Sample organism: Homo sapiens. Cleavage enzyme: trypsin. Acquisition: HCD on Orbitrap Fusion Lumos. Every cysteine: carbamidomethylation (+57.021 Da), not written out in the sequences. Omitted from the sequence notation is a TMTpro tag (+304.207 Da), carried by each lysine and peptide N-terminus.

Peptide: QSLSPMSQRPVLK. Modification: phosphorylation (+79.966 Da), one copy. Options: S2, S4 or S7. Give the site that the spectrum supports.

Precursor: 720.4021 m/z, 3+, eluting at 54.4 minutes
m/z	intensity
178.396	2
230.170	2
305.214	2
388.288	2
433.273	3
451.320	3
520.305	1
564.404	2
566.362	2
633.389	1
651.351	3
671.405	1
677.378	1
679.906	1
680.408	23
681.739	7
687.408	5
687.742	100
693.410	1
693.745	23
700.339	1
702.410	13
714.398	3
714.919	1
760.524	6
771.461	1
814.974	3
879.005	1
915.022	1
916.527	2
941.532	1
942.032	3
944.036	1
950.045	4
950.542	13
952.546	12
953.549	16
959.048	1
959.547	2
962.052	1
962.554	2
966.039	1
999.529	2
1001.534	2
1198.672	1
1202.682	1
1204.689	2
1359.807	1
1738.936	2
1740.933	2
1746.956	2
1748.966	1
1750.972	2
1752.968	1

The location is S4: QSLS(ph)PMSQRPVLK. Placement on S4 fits b2 at 520.305 and b3 at 633.389; placement on S2 does not. The assignment to S4 agrees with y7(2+) at 566.362, y9(2+) at 680.408 and y9 at 1359.807, while the assignment to S7 does not.

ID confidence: 99%
Assigned peaks: 451.320 [y1]; 564.404 [y2]; 760.524 [y4]; 566.362 [y7(2+)]; 1359.807 [y9]; 680.408 [y9(2+)]; 433.273 [b1]; 520.305 [b2]; 633.389 [b3]; 700.339 [b9(2+)]; 671.405 [y9-H2O(2+)]; 714.919 [y10-H3PO4(2+)]; 771.461 [y11-H3PO4(2+)]; 814.974 [y12-H3PO4(2+)]; 702.410 [b4-H3PO4]; 651.351 [b9-H3PO4(2+)]; 687.742 [precursor-H3PO4(3+)]; 714.398 [precursor-H2O(3+)]; 305.214 [whole tag]